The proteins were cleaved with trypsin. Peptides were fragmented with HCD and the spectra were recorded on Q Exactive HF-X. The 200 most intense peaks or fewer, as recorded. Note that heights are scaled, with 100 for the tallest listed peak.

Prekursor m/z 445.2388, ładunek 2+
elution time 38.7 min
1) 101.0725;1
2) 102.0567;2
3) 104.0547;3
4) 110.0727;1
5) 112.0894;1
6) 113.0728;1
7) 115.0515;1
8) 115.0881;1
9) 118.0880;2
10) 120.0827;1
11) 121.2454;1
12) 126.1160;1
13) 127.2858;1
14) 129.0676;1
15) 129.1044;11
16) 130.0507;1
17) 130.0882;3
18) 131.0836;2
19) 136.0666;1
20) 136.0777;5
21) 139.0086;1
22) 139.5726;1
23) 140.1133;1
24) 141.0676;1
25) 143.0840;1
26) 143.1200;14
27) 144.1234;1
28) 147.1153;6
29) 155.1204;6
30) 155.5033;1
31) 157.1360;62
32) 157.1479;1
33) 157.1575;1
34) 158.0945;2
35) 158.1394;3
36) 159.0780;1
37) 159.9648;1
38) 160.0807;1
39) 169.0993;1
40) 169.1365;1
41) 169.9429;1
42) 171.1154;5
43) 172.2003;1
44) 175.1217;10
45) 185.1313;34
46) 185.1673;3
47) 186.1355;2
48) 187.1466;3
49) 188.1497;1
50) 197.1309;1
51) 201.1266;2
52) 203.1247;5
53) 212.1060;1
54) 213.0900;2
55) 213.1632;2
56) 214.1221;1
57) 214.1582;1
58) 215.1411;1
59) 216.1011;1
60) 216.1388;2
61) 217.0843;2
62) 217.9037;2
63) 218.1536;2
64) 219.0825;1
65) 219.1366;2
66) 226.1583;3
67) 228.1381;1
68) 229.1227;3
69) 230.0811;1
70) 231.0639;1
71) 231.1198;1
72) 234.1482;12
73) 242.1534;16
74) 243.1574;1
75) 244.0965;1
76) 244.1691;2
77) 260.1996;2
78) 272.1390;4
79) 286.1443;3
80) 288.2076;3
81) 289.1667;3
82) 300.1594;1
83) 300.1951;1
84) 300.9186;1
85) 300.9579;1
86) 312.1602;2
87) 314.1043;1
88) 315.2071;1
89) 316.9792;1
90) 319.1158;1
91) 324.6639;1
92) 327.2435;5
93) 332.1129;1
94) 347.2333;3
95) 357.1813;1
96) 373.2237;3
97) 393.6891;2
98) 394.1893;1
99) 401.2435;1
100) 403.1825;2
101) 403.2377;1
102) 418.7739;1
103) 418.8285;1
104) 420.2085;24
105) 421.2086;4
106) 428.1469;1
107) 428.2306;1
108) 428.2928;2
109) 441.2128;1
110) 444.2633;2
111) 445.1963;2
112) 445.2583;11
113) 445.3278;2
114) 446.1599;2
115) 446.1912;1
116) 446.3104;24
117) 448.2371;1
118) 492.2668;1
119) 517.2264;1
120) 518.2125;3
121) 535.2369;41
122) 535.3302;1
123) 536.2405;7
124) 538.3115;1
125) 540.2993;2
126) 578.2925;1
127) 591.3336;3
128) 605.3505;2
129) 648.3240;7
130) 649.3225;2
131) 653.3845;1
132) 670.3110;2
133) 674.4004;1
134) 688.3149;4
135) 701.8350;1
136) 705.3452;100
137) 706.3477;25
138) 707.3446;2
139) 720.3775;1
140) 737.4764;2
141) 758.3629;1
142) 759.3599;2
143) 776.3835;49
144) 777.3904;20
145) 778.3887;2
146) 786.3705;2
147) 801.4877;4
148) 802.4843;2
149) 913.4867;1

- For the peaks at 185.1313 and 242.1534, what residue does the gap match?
  The interval measures 57.0221 and matches glycine (G), residue mass 57.0215.

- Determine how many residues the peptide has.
  8 residues in total.

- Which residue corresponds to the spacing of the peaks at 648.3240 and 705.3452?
  Spacing 57.0212 -> glycine (G), residue mass 57.0215.

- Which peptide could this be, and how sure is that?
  {"LAGIDMNR": 0.99}

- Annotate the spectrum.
  101.07 int(AG-CO), 104.05 imm M, 112.09 imm R-NH3, 129.07 int(AG), 143.12 int(GI-CO), 144.12 int(GI-CO) isotope, 157.14 a2, 158.09 y1-NH3, 171.12 int(GI), 175.12 y1, 185.13 b2, 186.14 b2 isotope, 201.13 int(ID-CO), 214.16 a3, 229.12 int(ID), 242.15 b3, 243.16 b3 isotope, 272.14 y2-NH3, 286.14 int(GID), 289.17 y2, 324.66 y5++, 357.18 int(AGID), 403.18 y3-NH3, 420.21 y3, 421.21 y3 isotope, 517.23 y4-H2O, 518.21 y4-NH3, 535.24 y4, 536.24 y4 isotope, 648.32 y5, 649.32 y5 isotope, 688.31 y6-NH3, 705.35 y6, 706.35 y6 isotope, 707.34 y6 2nd isotope, 759.36 y7-NH3, 776.38 y7, 777.39 y7 isotope, 778.39 y7 2nd isotope

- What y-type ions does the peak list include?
  y1, y2, y3, y4, y5, y6 and y7.

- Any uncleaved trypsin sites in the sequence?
  No missed sites.